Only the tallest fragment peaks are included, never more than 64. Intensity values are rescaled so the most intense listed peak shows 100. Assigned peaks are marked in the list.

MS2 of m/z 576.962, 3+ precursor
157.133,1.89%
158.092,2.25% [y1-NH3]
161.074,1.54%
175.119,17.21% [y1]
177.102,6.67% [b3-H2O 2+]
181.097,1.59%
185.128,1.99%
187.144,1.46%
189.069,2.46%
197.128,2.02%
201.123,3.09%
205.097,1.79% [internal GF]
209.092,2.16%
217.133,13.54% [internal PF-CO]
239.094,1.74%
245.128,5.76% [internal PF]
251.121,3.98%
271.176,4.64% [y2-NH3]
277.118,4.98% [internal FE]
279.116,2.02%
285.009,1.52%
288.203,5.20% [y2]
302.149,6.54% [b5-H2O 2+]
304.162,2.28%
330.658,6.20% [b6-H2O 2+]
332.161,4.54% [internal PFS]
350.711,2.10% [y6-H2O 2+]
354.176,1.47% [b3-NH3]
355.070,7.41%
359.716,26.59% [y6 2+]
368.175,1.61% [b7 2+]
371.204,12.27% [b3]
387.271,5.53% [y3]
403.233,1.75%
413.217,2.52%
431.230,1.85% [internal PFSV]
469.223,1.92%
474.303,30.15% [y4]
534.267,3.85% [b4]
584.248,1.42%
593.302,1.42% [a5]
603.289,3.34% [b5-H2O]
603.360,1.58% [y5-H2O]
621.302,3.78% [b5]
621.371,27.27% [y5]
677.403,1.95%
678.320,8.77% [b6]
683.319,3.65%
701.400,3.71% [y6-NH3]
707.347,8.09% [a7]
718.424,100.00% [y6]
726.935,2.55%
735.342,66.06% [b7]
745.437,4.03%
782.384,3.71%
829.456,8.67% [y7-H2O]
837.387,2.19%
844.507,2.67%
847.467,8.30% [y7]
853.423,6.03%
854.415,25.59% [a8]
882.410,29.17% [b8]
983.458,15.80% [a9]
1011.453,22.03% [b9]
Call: RVDYSGGFEPFSVLR, very high
Modified residues: none; Bonds covered: 12 of 14; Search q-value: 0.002; From protein: Double-strand break repair protein MRE11 (MRE11, P49959); Residues: 366-380; Measured neutral mass: 1727.864 Da

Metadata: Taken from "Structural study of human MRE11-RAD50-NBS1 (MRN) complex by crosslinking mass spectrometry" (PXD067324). Organism of origin: Homo sapiens. Experimental condition: material: purified recombinant MRN complex with ATM and DNA; strain: Expi293F (expression host); treatment: BS3 crosslinking with 80 bp dsDNA, ATP and ATM; extract: in-gel trypsin digest. enzyme=trypsin. Spectra from Orbitrap Exploris 480. Processing: isotope clusters collapsed and converted to charge 1; other peaks left as measured.